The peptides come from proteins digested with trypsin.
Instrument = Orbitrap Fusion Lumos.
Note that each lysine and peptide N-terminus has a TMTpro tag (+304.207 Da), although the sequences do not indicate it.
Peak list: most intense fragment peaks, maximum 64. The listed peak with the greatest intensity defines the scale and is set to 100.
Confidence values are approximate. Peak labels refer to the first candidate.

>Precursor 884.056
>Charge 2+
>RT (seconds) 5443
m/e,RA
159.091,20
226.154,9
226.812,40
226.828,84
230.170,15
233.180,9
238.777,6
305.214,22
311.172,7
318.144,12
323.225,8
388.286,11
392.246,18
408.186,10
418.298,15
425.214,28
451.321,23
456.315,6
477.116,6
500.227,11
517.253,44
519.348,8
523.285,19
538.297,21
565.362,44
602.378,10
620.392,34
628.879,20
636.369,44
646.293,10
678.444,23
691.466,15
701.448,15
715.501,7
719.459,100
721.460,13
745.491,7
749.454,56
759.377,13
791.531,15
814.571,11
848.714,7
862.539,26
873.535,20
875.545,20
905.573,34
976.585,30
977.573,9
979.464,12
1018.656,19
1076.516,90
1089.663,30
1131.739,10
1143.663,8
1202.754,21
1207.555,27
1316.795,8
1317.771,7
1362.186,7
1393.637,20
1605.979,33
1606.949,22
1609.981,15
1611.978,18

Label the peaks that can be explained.
451.321 y1 +K; 565.362 y2 +N; 678.444 y3 +I; 791.531 y4 +L; 905.573 y5 +N; 1018.656 y6 +L; 1131.739 y7 +L; 392.246 b1 +S; 523.285 b2 +M; 636.369 b3 +L; 749.454 b4 +L; 862.539 b5 +L; 976.585 b6 +N; 1089.663 b7 +L; 1202.754 b8 +I; 1316.795 b9 +N; 721.460 a4; 875.545 precursor-NH3^2; 305.214 tag ion

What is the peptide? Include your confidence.
SMLLLNLINK (confidence 85%); else SMLLLNLLNK (confidence 15%)
Mass alone cannot separate the I and L versions.